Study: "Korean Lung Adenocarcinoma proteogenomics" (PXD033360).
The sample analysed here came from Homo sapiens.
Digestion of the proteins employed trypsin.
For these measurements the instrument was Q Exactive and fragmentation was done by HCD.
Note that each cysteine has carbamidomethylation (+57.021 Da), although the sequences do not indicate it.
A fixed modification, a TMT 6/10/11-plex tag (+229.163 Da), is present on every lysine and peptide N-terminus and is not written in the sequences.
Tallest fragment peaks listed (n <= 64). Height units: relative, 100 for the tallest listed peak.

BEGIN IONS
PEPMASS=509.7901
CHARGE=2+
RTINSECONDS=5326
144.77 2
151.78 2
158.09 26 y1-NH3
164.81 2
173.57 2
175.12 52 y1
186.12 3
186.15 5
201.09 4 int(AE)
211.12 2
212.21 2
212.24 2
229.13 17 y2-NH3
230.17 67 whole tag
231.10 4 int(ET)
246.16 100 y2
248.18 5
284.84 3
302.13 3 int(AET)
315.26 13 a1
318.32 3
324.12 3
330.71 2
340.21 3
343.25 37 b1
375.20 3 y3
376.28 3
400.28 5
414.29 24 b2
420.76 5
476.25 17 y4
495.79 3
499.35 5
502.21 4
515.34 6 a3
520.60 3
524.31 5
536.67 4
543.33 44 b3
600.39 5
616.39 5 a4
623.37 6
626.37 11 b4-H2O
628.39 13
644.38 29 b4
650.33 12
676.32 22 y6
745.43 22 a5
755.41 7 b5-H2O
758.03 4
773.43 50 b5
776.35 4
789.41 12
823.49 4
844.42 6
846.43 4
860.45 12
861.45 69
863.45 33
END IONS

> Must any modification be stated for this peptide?
Nope.

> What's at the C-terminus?
It is arginine (R).

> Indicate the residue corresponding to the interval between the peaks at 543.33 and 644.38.
Gap of 101.05 observed, consistent with residue mass 101.05 for threonine (T).

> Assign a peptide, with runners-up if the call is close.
{"LAETEAR": 0.99}

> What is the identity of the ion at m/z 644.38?
The m/z 644.38 peak is b4, meaning the first 4 residues (LAET), charge 1+.

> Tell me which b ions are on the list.
b1, b2, b3, b4 and b5.

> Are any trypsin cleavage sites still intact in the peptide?
It has none.